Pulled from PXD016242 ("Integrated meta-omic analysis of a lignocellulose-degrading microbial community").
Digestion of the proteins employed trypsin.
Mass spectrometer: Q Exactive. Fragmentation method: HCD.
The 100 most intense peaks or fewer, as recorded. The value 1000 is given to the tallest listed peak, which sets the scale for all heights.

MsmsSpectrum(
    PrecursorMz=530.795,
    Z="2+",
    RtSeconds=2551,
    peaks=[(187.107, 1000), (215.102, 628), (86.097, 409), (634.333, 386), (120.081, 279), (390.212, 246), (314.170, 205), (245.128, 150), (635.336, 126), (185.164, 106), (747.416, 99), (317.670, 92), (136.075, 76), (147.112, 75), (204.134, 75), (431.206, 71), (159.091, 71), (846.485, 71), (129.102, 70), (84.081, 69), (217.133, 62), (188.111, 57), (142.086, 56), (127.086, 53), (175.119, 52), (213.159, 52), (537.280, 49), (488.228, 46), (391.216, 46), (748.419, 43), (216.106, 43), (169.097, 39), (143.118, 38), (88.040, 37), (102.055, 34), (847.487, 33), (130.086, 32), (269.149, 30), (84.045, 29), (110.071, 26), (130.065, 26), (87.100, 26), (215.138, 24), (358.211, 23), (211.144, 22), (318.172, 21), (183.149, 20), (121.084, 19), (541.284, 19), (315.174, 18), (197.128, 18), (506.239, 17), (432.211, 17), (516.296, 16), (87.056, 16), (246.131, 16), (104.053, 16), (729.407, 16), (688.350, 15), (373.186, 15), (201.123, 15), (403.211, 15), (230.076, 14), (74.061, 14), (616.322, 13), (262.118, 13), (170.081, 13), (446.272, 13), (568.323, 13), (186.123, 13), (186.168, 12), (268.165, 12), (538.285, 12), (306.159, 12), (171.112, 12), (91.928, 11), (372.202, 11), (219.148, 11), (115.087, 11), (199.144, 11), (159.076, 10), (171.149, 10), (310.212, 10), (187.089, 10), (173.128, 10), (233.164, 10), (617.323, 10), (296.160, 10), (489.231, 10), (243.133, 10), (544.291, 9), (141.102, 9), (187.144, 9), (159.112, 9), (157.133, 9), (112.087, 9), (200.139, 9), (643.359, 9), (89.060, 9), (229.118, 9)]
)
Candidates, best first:
- DVVLPFWGK - 99%
Mods: none
Molecular formula: C53H77N11O12
Theoretical neutral mass: 1059.5753 Da
Matched intensity: 84%
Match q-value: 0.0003
Source protein: MurF, putative (COPRO5265_0672, B5Y8C3)
Position in protein: 257-265
Protein's organism: Coprothermobacter proteolyticus
Precursor neutral mass: 1059.575 Da
Order not fixed by the main ion series: D1-V2
Fragment ions:
187.107 → a2
215.102 → b2
86.097 → Imm-L/I
634.333 → y5
120.081 → Imm-F
390.212 → y3
314.170 → b3
245.128 → internal PF
635.336 → y5 M+1
185.164 → internal VL-CO
747.416 → y6
317.670 → y5++
147.112 → y1
204.134 → y2
431.206 → internal PFW
159.091 → Imm-W
846.485 → y7
129.102 → y1-H2O
84.081 → Imm-K-NH3
217.133 → internal PF-CO
188.111 → a2 M+1
213.159 → internal VL
537.280 → y4
488.228 → internal PFWG
391.216 → y3 M+1
748.419 → y6 M+1
216.106 → b2 M+1
88.040 → a1
847.487 → y7 M+1
130.086 → y1-NH3
87.100 → Imm-L/I M+1
358.211 → internal LPF
211.144 → internal LP
318.172 → y5++ M+1
183.149 → internal LP-CO
121.084 → Imm-F M+1
315.174 → b3 M+1
432.211 → internal PFW M+1
246.131 → internal PF M+1
373.186 → y3-NH3
186.123 → y2-H2O
186.168 → internal VL-CO M+1
538.285 → y4 M+1
372.202 → y3-H2O
199.144 → internal VV
171.149 → internal VV-CO
310.212 → internal VLP
296.160 → b3-H2O
489.231 → internal PFWG M+1
544.291 → internal LPFW